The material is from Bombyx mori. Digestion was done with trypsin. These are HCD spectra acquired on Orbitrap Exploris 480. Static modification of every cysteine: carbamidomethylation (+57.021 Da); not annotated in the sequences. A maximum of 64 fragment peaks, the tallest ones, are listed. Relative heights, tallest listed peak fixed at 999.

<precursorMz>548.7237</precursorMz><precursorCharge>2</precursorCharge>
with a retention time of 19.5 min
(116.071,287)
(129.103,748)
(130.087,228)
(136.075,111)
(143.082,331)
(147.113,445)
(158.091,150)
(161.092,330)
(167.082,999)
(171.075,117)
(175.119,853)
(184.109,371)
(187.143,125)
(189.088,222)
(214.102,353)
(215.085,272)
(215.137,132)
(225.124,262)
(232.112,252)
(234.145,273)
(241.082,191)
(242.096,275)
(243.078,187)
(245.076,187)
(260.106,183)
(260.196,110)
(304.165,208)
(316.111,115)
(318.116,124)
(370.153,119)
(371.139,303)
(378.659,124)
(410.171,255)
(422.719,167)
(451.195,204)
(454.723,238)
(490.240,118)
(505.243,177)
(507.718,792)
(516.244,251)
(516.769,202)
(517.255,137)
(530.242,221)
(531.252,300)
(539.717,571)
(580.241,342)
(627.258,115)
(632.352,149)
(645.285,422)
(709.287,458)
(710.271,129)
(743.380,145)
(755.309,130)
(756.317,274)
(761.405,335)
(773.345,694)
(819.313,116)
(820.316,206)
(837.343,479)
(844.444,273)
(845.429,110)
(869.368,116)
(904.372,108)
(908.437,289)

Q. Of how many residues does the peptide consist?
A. 8 residues long.

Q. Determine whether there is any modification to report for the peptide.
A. Yes, it has oxidation on M6.

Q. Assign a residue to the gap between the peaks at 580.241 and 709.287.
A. The gap is 129.046, which matches glutamate (E), residue mass 129.043.

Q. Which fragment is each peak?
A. 175.119 [y1]; 773.345 [y6-CH4SO]; 539.717 [precursor-H2O²⁺]; 837.343 [y6]; 709.287 [y5]; 645.285 [y5-CH4SO]; 580.241 [y4]; 371.139 [b3-NH3]; 242.096 [b2-H2O]; 410.171 [y6-H2O²⁺]; 232.112 [a2]; 516.244 [y4-CH4SO]; 304.165 [y2]; 820.316 [y6-NH3]; 451.195 [y3]; 243.078 [b2-NH3]; 260.106 [b2]; 158.091 [y1-NH3]; 370.153 [b3-H2O]

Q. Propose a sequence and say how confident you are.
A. QMQEEM(ox)ER, probability 99%

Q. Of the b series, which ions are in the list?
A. b2.

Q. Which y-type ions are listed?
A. y1, y2, y3, y4, y5 and y6.

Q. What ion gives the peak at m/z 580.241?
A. That's y4 at m/z 580.241, in other words the last 4 residues (EMER), charge 1+.